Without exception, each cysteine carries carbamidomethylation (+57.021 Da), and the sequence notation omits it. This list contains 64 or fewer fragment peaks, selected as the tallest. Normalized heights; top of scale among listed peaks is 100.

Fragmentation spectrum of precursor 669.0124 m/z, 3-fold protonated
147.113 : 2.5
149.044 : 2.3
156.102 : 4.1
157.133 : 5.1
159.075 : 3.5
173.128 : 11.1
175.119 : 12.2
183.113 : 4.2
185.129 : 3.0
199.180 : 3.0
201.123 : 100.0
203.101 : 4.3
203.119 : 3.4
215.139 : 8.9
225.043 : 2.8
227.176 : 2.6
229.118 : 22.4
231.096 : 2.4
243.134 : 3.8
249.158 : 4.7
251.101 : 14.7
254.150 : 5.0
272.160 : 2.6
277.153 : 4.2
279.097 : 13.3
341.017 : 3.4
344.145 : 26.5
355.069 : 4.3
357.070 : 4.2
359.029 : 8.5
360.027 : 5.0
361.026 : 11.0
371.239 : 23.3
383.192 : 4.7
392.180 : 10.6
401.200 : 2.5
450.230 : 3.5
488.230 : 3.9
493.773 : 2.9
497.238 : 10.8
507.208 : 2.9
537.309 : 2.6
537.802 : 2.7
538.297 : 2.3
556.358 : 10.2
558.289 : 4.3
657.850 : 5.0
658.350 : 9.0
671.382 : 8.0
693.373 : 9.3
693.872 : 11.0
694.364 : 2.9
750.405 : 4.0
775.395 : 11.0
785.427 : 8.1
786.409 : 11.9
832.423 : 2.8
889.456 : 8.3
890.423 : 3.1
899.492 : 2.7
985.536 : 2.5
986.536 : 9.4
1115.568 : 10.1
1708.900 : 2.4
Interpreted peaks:
175.119 → y1 +R
371.239 → y3 +PV
556.358 → y5 +GK
785.427 → y7 +DN
985.536 → y9 +SL
657.850 → y12²⁺ +SLE
693.373 → y13²⁺ +A
229.118 → b2 +DI
344.145 → b3 +D
507.208 → b4 +Y
201.123 → a2
157.133 → int LA-CO
159.075 → int AS
185.129 → int LA
215.139 → int LE-CO
243.134 → int LE
249.158 → int YL-CO
251.101 → int DY-CO
254.150 → int LAS-H2O
272.160 → int LAS
277.153 → int YL
279.097 → int DY
392.180 → int IDY
401.200 → int ASLE
693.872 → y13²⁺ 13C
Proposed peptides:
* DIDYLASLESLDNGKPVR (0.98)
Chemical formula: C87H141N23O31
Error: -0.5 ppm
Explained intensity: 61%
Protein: Aldehyde dehydrogenase domain-containing protein (TRIADDRAFT_37388, B3RSM8)

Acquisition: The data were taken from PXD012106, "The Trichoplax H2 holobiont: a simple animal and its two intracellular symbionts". The sample material stems from Trichoplax sp. H2. Conditions of this sample: material: whole animals. The protein sample was treated with trypsin for digestion. Acquisition: HCD on Q Exactive.